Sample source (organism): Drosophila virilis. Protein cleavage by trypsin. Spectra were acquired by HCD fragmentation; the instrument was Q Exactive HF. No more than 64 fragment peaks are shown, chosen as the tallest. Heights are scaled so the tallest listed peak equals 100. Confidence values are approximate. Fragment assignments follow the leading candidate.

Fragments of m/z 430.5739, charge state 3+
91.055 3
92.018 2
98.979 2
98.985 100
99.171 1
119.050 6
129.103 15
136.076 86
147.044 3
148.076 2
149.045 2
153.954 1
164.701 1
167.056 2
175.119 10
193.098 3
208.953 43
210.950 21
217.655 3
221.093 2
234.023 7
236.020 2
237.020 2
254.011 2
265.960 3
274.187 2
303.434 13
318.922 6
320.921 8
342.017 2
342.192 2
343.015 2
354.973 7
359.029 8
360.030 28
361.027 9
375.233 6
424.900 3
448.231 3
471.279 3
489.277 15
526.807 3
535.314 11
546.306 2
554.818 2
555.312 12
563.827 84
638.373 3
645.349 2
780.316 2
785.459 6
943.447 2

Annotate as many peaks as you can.
175.12 y1, 274.19 y2, 375.23 y3, 489.28 y4, 785.46 y7, 471.28 y8(2+), 535.31 y9(2+), 563.83 y10(2+), 221.09 b2, 526.81 y9-NH3(2+), 554.82 y10-H2O(2+), 555.31 y10-NH3(2+), 193.10 a2, 424.90 precursor-NH3(3+), 136.08 Imm-Y

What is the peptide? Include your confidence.
  YGQRPAKNTVR - almost certain, 99%